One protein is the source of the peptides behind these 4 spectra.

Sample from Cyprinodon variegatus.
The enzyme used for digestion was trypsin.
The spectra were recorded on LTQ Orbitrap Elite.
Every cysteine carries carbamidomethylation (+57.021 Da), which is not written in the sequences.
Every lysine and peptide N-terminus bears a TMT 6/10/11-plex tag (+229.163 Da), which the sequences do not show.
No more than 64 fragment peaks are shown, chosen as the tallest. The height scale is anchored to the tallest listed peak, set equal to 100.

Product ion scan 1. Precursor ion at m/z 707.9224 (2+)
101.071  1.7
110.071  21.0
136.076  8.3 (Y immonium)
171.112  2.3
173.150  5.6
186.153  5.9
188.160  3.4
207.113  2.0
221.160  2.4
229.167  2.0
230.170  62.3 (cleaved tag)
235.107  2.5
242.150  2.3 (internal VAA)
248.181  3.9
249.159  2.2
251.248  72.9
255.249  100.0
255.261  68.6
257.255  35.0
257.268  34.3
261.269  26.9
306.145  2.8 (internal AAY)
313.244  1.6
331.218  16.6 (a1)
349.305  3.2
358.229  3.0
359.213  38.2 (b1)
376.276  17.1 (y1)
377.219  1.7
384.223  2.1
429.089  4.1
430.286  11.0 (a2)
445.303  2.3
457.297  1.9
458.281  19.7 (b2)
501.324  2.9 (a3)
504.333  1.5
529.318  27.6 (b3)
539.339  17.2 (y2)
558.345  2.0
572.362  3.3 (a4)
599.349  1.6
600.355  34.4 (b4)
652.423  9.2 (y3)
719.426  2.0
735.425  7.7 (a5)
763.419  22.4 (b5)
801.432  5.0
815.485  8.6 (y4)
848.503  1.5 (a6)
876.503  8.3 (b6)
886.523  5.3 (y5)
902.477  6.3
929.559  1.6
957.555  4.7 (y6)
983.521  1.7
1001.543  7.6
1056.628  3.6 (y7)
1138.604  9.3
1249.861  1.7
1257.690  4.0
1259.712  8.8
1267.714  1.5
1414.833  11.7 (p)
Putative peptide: EVAAYLYK (99%)

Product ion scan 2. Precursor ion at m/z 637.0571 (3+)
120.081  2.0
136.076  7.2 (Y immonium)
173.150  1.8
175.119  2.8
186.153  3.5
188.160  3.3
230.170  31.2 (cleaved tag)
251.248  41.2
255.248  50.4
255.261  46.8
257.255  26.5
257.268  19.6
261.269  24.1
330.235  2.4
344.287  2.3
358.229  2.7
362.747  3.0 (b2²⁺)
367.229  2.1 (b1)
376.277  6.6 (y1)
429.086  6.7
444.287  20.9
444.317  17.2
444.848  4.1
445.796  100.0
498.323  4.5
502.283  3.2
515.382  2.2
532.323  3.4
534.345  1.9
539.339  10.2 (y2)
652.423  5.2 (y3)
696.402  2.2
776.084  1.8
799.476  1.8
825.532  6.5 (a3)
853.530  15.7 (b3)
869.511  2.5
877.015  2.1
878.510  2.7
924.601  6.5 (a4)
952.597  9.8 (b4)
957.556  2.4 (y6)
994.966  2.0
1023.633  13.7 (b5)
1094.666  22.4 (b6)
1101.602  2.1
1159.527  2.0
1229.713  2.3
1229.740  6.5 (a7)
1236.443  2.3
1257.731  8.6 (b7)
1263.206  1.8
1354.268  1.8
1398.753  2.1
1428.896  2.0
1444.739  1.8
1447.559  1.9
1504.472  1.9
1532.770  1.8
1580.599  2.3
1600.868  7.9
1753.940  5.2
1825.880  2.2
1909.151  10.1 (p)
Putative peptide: HKEVAAYLYK (99%)

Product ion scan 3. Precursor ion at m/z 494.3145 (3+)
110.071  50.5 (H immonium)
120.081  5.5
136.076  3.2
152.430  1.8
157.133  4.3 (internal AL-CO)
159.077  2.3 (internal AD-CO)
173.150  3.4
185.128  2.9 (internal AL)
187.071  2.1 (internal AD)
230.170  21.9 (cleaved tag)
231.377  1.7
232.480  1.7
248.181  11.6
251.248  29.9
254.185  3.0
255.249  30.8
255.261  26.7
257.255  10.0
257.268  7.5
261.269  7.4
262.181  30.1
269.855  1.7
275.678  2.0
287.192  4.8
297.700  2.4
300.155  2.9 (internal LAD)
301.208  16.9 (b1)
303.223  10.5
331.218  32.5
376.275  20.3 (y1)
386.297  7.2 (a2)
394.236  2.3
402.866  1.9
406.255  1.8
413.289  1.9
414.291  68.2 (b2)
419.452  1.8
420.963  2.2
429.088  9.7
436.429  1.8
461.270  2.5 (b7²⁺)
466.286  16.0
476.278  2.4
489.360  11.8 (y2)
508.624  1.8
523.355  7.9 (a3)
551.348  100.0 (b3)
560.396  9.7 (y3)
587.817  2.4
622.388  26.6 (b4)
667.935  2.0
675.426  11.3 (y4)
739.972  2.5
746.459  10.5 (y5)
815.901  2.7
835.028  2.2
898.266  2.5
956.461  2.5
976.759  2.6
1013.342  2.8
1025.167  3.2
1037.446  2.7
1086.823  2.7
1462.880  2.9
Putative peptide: ALHALADALK (99%)

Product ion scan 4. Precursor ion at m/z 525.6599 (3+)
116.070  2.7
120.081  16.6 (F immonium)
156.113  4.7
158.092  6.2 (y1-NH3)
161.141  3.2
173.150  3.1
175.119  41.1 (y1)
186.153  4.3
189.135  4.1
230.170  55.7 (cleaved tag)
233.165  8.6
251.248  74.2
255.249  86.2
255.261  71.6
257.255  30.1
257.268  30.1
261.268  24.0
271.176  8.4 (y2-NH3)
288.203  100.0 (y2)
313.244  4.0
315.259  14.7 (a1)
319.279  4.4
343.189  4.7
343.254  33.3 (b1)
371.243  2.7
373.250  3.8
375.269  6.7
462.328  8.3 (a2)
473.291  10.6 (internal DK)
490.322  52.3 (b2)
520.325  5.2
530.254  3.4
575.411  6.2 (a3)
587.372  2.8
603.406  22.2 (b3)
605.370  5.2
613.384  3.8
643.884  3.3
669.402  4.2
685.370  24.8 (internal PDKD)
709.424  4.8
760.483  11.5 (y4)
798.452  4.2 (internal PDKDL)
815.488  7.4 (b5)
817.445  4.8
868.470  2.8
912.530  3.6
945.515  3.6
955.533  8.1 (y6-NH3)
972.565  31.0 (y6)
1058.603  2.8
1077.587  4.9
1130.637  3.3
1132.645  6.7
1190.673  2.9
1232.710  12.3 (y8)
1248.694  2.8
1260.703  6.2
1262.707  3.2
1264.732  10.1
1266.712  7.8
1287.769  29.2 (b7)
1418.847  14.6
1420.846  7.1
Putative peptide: LFIPDKDLR (99%)

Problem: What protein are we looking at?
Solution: Alanine--glyoxylate aminotransferase (A0A3Q2FHK7).

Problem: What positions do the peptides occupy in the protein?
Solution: HKEVAAYLYK (328-337), EVAAYLYK (330-337), LFIPDKDLR (346-354), ALHALADALK (413-422).

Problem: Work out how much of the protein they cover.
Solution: Residues covered: 29; residues in the protein: 429; coverage: 7%.